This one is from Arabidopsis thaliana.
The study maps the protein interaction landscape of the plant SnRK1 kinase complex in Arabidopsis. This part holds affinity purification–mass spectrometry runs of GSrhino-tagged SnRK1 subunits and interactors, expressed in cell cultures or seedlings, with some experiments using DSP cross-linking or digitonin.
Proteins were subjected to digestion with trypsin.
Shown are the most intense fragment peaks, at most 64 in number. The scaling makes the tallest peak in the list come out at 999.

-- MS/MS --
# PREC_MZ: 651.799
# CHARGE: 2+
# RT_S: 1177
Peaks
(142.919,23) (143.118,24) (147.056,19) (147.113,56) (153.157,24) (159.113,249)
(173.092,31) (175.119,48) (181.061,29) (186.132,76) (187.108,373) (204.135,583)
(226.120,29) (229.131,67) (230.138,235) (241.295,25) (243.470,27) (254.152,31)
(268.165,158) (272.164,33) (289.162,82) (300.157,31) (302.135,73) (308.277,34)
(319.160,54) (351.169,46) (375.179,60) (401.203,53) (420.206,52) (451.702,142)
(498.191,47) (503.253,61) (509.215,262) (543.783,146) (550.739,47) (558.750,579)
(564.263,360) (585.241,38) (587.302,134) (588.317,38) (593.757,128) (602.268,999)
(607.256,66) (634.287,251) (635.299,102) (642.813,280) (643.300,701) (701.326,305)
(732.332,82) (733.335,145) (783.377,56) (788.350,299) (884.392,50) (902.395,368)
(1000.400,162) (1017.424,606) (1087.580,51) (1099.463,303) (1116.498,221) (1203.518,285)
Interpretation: VSVDNSHGSTDGK 99%
PTMs: none
Monoisotopic mass: 1301.5848 Da
Intensity explained: 58%
Backbone bonds with an ion: 11 of 12
Fragment annotation:
  147.113 y1
  159.113 a2
  187.108 b2
  204.135 y2
  268.165 b3-H2O
  302.135 y3-NH3
  319.160 y3
  351.169 y7++
  401.203 b4
  420.206 y4
  451.702 y9++
  509.215 y10++
  558.750 y11++
  564.263 y6
  593.757 y12-NH3++
  701.326 y7
  788.350 y8
  884.392 y9-H2O
  902.395 y9
  1000.400 y10-NH3
  1017.424 y10
  1099.463 b11
  1116.498 y11
  1203.518 y12